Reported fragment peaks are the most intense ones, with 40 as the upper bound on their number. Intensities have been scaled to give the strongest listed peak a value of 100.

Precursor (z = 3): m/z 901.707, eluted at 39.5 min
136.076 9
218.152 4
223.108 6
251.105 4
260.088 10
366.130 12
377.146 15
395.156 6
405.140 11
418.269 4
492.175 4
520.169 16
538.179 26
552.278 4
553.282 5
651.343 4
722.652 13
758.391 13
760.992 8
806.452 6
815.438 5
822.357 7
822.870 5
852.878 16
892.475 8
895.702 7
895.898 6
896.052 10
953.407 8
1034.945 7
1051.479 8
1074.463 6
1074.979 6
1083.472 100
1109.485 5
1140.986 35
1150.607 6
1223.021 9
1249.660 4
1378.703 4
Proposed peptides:
* GDSYDPYDFSDTEEEM(ox)PQVHTPK - 0.90
Formula: C116H163N27O46S
From protein: DNA replication licensing factor MCM3 (MCM3, P25205)
Position in protein: 702-724
Species: Homo sapiens
Measured neutral mass: 2702.099 Da
Stretches of unproven order: G1-S3, F9-M16, P17-K23
Fragment ions: [(806.45, "y7"), (895.90, "y15^2"), (953.41, "y16^2"), (1034.95, "y17^2"), (1083.47, "y18^2"), (1140.99, "y19^2"), (260.09, "b3"), (538.18, "b5"), (1051.48, "y18-64^2"), (1074.46, "y18-18^2"), (405.14, "b4-18"), (520.17, "b5-18"), (895.70, "parent-18^3"), (223.11, "internal SY-28"), (251.11, "internal SY"), (366.13, "internal DSY"), (136.08, "imm(Y)")]

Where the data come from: The sample was prepared from Homo sapiens. Fragmentation = HCD.